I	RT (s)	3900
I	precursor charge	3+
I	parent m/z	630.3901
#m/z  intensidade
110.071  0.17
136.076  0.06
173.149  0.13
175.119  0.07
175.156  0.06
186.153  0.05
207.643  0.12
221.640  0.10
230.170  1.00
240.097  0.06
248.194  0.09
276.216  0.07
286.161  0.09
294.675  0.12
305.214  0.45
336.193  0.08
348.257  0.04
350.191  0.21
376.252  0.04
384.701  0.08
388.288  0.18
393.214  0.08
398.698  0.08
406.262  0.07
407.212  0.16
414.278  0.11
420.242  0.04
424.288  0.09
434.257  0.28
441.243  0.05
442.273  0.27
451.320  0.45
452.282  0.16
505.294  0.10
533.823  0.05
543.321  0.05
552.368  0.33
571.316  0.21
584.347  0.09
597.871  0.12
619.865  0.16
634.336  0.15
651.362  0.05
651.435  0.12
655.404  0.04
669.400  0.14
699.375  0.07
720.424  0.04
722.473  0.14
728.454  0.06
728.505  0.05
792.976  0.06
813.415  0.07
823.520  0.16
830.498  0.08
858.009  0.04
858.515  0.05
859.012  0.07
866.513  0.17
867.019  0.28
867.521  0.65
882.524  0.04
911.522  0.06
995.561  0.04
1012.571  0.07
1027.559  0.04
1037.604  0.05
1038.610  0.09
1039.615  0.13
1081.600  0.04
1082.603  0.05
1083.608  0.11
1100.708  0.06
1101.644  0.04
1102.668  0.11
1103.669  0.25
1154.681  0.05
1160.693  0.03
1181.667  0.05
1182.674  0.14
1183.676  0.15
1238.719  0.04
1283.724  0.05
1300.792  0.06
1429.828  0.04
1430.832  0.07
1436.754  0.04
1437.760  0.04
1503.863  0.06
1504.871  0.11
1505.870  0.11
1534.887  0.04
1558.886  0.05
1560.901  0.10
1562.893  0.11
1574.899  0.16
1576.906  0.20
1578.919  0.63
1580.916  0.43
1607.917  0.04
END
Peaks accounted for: 451.320 (y1), 552.368 (y2), 651.435 (y3), 722.473 (y4), 823.520 (y5), 728.454 (y8++), 434.257 (b1), 505.294 (b2), 634.336 (b3), 533.823 (b4++), 584.347 (b5++), 1238.719 (b6), 619.865 (b6++), 669.400 (b7++), 406.262 (a1), 305.214 (cleaved tag)
Best candidate: [TMTpro]-EAEK[TMTpro]TAVTK[TMTpro]
Est. probability: 99%
PTMs: a TMTpro tag on the N-terminus, a TMTpro tag on K4 and a TMTpro tag on K9 | Error: +1.8 ppm | Cleavages seen: 8 of 8 | Taxon: Homo sapiens | Observed mass: 1888.148 Da | Order not fixed by the main ion series: none

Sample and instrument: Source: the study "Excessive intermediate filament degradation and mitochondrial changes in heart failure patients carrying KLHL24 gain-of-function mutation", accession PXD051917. The biological source of the sample is Homo sapiens. Protease used: trypsin. The measurements used Orbitrap Exploris 480 as the mass spectrometer and HCD for fragmentation.